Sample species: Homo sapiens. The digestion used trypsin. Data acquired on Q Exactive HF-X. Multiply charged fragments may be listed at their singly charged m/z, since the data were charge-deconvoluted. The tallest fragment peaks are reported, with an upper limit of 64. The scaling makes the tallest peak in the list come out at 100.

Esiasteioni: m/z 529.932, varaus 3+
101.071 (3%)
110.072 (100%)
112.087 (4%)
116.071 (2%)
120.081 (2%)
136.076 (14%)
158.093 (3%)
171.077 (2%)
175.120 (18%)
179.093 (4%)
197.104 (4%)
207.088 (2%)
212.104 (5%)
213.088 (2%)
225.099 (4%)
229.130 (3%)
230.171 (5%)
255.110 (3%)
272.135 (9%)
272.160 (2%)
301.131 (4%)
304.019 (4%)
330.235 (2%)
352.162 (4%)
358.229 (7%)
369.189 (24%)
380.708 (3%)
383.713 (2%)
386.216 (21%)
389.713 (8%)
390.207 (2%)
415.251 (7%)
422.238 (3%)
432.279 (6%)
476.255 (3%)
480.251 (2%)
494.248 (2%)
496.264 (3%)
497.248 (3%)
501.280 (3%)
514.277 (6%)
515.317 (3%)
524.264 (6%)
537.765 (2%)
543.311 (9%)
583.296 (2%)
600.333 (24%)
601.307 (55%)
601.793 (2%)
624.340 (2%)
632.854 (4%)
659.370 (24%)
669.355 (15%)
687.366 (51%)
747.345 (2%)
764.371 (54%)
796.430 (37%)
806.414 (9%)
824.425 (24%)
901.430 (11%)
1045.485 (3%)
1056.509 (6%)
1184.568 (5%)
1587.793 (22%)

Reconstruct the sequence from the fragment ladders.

The uncharged mass of the precursor at m/z 529.932 (3+) is 1586.774 Da.

y ions, from the C-terminus, starting at water plus a proton (19.018):
y1 175.120: +156.102 = R
y3 386.216: +211.096 = possibly N + P
y4 514.277: +128.061 = Q
y5 601.307: +87.030 = S
y6 764.371: +163.064 = Y
y7 901.430: +137.059 = H
y9 1045.485: +144.055 = possibly G + S
From the final y ion to the whole peptide (MH+): 542.30 = a gap, left open

Stepping through the b ions from the N-terminus, beginning from a proton (1.007):
b1 358.229: +357.222 = Q with the terminal +229.16
b2 415.251: +57.022 = G
b3 543.311: +128.060 = Q
b4 600.333: +57.022 = G
b5 687.366: +87.033 = S
b6 824.425: +137.059 = H

Putting the steps together: (tmt)-QGQGSHYSQ(211.096 Da)R. This is not a full sequence.

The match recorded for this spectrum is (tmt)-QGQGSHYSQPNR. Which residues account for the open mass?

Gap 211.096 -> PN (211.096)
Calculated mass 1586.775 Da; observed 1586.774 Da.

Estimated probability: 99%
Annotated peaks:
| m/z | ion |
|---|---|
| 101.071 | imm Q |
| 110.072 | imm H |
| 112.087 | imm R-NH3 |
| 136.076 | imm Y |
| 158.093 | y1-NH3 |
| 175.120 | y1 |
| 197.104 | int. SH-CO |
| 207.088 | int. SH-H2O |
| 212.104 | int. PN |
| 225.099 | int. SH |
| 230.171 | cleaved tag |
| 272.135 | y2-NH3 |
| 301.131 | int. HY |
| 330.235 | a1 |
| 358.229 | b1 |
| 369.189 | y3-NH3 |
| 386.216 | y3 |
| 415.251 | b2 |
| 494.248 | b7++ |
| 496.264 | y4-H2O |
| 497.248 | y4-NH3 |
| 514.277 | y4 |
| 515.317 | a3 |
| 524.264 | p-NH3+++ |
| 537.765 | b8++ |
| 543.311 | b3 |
| 600.333 | b4 |
| 601.307 | y5 |
| 601.793 | b9++ |
| 659.370 | a5 |
| 669.355 | b5-H2O |
| 687.366 | b5 |
| 747.345 | y6-NH3 |
| 764.371 | y6 |
| 796.430 | a6 |
| 806.414 | b6-H2O |
| 824.425 | b6 |
| 901.430 | y7 |
| 1045.485 | y9 |
| 1056.509 | b8-H2O |
| 1184.568 | b9-H2O |
| 1587.793 | p |